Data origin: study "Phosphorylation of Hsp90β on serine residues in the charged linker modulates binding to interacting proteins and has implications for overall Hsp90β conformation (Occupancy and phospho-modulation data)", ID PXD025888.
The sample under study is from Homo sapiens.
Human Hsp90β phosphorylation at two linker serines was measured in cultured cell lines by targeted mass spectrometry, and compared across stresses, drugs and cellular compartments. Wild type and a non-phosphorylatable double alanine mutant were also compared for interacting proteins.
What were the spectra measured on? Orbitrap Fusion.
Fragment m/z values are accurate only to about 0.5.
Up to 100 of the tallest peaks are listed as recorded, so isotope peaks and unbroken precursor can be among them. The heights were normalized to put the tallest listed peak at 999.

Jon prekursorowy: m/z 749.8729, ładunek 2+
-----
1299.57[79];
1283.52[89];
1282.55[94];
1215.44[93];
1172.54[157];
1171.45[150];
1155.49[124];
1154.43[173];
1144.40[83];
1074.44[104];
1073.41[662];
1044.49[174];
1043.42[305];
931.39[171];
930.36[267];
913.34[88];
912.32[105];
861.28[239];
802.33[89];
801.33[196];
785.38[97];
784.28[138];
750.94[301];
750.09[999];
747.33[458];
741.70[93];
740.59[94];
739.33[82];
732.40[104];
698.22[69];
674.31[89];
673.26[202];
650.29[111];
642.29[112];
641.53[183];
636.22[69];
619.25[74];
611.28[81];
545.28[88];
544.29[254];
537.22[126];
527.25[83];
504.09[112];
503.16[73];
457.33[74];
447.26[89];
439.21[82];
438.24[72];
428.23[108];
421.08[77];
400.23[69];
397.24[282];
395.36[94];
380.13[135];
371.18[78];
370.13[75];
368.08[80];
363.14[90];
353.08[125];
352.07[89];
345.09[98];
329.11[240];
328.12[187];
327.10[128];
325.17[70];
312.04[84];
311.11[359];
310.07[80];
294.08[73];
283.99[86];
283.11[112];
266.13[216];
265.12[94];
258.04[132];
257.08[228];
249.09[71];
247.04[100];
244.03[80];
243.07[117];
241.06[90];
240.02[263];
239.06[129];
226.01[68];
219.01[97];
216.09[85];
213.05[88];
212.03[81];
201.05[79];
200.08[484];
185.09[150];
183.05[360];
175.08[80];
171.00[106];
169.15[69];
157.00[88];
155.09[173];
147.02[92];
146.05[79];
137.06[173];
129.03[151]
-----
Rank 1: AQQQLEQEFNQK[+8.0142] (99%)
Theoretical neutral mass: 1497.7303 Da
Error: +0.6 ppm
Matched intensity: 37%
Bonds covered: 10 of 11
Order taken from the database: A1-Q2
Explained peaks: y1-H2O (137.06); y1 (155.09); b2-NH3 (183.05); b2 (200.08); y2-H2O (265.12); y2-NH3 (266.13); y2 (283.11); b3-H2O (310.07); b3-NH3 (311.11); b3 (328.12); y3-NH3 (380.13); y3 (397.24); a4 (428.23); b4-H2O (438.24); b4-NH3 (439.21); y4-NH3 (527.25); y4 (544.29); y4 isotope (545.28); y10^2 (650.29); y5 (673.26); y5 isotope (674.31); b6 (698.22); y6 (801.33); y6 isotope (802.33); y7 (930.36); y7 isotope (931.39); y8 (1043.42); y8 isotope (1044.49); y9 (1171.45); y10-NH3 (1282.55); y10-NH3 isotope (1283.52); y10 (1299.57)